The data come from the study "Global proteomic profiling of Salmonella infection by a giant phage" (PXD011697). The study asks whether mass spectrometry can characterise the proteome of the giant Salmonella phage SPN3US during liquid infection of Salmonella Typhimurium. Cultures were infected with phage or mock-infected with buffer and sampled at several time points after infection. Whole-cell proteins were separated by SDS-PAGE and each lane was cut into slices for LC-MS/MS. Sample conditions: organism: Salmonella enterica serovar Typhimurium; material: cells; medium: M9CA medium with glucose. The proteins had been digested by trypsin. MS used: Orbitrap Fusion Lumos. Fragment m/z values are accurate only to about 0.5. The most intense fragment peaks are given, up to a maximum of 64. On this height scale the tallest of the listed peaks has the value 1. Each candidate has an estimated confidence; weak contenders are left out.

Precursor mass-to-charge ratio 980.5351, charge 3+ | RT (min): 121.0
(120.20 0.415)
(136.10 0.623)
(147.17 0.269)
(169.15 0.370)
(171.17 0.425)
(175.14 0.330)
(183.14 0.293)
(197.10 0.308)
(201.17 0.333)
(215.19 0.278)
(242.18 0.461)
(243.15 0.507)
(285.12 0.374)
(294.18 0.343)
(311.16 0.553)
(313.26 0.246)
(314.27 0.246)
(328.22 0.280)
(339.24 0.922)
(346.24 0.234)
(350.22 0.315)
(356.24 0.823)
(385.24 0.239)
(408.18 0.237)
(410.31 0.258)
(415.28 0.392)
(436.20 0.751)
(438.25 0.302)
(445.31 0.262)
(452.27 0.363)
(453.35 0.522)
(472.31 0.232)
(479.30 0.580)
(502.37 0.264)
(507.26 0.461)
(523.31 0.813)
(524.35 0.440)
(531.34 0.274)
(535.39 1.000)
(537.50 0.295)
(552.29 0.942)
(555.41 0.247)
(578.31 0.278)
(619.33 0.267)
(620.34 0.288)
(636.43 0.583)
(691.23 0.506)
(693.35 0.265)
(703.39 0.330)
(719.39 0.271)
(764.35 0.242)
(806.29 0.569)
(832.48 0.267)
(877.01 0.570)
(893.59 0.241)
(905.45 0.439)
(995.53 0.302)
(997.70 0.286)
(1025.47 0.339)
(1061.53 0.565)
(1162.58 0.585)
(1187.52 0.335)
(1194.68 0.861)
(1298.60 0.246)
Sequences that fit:
1. LGANPVPLQLAIGAEEGFTGVVDLVK(cam)M(ox)K	90%
Mods: carbamidomethylation on K26 and oxidation on M27
Formula: C132H219N33O40S
Theoretical neutral mass: 2938.5838 Da
Share of listed intensity explained: 42%
Observed mass: 2938.583 Da
Matched peaks: 552.29: b6+, 1194.68: y22++, 356.24: b4+, 1162.58: y10+, 479.30: y3+, 877.01: y16++, 806.29: y6+, 1061.53: y9+, 453.35: b5+ or y7++, 691.23: y5+, 242.18: b3+, 905.45: y7+, 171.17: b2+, 120.20: imm(F), 294.18: y2+, 1025.47: y19++, 1187.52: b12+, 328.22: a4+, 578.31: y4+, 531.34: y9++, 147.17: y1+, 502.37: b10++, 764.35: y21+++, 346.24: y5++